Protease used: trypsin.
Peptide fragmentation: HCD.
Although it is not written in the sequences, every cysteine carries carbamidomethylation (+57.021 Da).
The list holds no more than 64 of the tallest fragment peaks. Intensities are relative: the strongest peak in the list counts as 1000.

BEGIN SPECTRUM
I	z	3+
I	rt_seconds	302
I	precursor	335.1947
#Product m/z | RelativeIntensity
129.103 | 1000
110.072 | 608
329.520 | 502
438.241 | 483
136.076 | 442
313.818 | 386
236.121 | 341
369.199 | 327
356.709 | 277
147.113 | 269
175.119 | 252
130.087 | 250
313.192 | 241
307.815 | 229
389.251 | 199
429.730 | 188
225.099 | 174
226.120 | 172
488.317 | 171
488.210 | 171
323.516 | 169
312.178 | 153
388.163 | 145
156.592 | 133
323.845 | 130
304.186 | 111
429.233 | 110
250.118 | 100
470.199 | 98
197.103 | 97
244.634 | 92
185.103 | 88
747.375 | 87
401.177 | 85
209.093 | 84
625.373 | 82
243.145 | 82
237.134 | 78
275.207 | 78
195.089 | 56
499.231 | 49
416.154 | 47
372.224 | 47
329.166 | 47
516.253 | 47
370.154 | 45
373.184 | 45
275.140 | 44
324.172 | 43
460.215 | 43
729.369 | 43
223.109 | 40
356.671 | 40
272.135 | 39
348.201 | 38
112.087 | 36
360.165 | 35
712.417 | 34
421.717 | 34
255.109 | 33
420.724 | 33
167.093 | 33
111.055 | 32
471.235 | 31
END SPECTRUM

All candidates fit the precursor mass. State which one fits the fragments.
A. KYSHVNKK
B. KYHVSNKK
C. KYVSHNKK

The answer is KYSHVNKK, option A. Matched b and y ions: 12 for A, 8 for B and 8 for C.

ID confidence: 0.99
Fragment matches: imm(H) = 110.072 | y1-H2O = 129.103 | y1-NH3 = 130.087 | imm(Y) = 136.076 | y1 = 147.113 | int(SH-CO) = 197.103 | int(SH) = 225.099 | int(HV) = 237.134 | int(NK) = 243.145 | b4-NH3^2 = 250.118 | b2-NH3 = 275.140 | y2 = 275.207 | y5^2 = 313.192 | prec-NH3^3 = 329.520 | y6-NH3^2 = 348.201 | b6-NH3^2 = 356.671 | y6^2 = 356.709 | int(YSH-H2O) = 370.154 | y3-NH3 = 372.224 | int(YSH) = 388.163 | y3 = 389.251 | b7-NH3^2 = 420.724 | b7^2 = 429.233 | y7-NH3^2 = 429.730 | y7^2 = 438.241 | y4 = 488.317 | b4-NH3 = 499.231 | b4 = 516.253 | y5 = 625.373 | y6 = 712.417 | b6 = 729.369